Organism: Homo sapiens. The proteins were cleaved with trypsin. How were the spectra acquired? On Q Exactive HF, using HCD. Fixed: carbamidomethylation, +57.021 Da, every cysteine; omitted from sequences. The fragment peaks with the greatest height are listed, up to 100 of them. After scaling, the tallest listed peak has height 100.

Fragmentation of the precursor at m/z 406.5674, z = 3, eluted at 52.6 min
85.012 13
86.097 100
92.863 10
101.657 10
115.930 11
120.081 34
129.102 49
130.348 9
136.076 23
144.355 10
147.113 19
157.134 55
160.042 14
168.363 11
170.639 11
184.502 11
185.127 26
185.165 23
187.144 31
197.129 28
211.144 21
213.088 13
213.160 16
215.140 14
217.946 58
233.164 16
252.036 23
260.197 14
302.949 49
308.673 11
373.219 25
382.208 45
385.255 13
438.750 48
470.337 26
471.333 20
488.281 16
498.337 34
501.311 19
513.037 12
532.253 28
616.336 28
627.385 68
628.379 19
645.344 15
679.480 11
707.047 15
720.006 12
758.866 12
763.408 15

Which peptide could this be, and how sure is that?
ELVLFDKPTR
Est. probability: 95%

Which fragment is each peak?
imm. L/I (86.097); imm. F (120.081); a2 (215.140); y5++ (308.673); y3 (373.219); y6++ (382.208); y7++ (438.750); y8++ (488.281); y4 (501.311); y5 (616.336); y6 (763.408)

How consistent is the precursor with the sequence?
The computed m/z is 406.5678; the error is therefore -1.0 ppm.

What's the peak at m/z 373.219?
m/z: 373.219 | Ion: y3 | Description: the last 3 residues (PTR), charge 1+

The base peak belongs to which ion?
Assignment for m/z 86.097: imm. L/I, i.e. the immonium ion of leucine or isoleucine.